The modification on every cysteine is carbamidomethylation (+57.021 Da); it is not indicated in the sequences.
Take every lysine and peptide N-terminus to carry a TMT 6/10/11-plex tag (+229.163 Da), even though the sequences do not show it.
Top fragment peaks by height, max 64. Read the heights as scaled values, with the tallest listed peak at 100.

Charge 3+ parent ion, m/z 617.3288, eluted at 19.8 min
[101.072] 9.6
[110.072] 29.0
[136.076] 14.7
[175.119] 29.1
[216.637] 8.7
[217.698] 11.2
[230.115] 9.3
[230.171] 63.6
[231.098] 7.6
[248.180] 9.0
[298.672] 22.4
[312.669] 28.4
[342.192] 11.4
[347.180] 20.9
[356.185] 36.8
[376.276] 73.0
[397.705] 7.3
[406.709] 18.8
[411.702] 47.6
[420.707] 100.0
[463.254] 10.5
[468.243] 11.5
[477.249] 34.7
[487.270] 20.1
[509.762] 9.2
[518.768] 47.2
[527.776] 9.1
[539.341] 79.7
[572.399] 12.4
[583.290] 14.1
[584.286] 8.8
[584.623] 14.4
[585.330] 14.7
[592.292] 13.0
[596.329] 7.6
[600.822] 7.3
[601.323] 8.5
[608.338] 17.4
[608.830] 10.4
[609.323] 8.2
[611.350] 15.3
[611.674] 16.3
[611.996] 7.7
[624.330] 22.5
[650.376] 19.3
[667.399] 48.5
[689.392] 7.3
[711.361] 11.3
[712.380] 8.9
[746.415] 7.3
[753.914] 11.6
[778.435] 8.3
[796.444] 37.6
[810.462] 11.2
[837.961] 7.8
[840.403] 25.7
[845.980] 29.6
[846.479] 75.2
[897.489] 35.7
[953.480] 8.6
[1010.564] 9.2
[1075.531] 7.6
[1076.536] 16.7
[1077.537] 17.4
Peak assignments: y1 +K at 376.276, y2 +Y at 539.341, y3 +Q at 667.399, y4 +E at 796.444, y5 +T at 897.489, y6 +L at 1010.564, b2 +QE at 487.270, b3 +H at 624.330, b3++ at 312.669, b4 +S at 711.361, b4++ at 356.185, b5 +E at 840.403, b5++ at 420.707, b6 +L at 953.480, b6++ at 477.249, b7++ +T at 527.776, b8++ +E at 592.292, y3-NH3 at 650.376, y4-H2O at 778.435, b4-H2O++ at 347.180, b5-H2O++ at 411.702, b6-H2O++ at 468.243, b7-H2O++ at 518.768, b8-H2O++ at 583.290, a3 at 596.329, internal-TE at 231.098, imm Q at 101.072, imm H at 110.072, imm Y at 136.076, intact tag at 230.171
First choice: QEHSELTEQYK
Probability correct: 0.99
Alternatives: none found
Elemental formula: C75[13C]8H130N18[15N]2O27
Error: +1.2 ppm
Intensity explained: 65%
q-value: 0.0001
From protein: Calcium-binding and coiled-coil domain-containing protein 1 (Calcoco1, Q66HR5)
Protein positions: 193-203
Taxon: Rattus norvegicus

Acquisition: Source organism: Rattus norvegicus. Recorded for this sample: material: adenohypophysis; multiplexed conditions: negative control and GnRH (gonadorelin) treated. Digested with trypsin. Peptides were fragmented with HCD and the spectra were recorded on Q Exactive HF.